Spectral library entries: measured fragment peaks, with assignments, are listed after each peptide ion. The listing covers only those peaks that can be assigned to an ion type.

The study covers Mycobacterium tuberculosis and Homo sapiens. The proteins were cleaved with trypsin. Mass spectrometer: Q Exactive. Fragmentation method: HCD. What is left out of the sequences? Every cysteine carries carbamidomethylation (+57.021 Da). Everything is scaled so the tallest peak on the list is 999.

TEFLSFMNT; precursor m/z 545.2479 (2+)
102.055 [138] y1-H2O / 104.053 [260] M immonium / 120.065 [130] y1 /
120.080 [999] F immonium / 173.128 [50] internal LS-CO / 201.122 [49] internal LS /
203.102 [593] a2 / 207.112 [139] internal SF-CO / 216.097 [296] y2-H2O /
217.081 [323] y2-NH3 / 231.096 [506] b2 / 233.164 [165] internal FL-CO /
234.108 [117] y2 / 235.108 [103] internal SF / 246.089 [50] internal MN /
261.158 [120] internal FL / 330.180 [170] internal FLS-H2O / 348.119 [55] y3-NH3 /
348.191 [133] internal FLS / 378.164 [148] b3
Posterior probability: 0.95

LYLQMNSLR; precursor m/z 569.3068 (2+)
101.071 [141] Q immonium / 104.053 [999] M immonium / 136.075 [785] Y immonium /
158.092 [224] y1-NH3 / 175.118 [729] y1 / 249.159 [378] a2 /
271.175 [167] y2-NH3 / 277.154 [165] b2 / 288.202 [643] y2 /
620.316 [207] y5 / 748.374 [238] y6 / 861.458 [367] y7 /
1024.521 [119] y8
Posterior probability: 0.99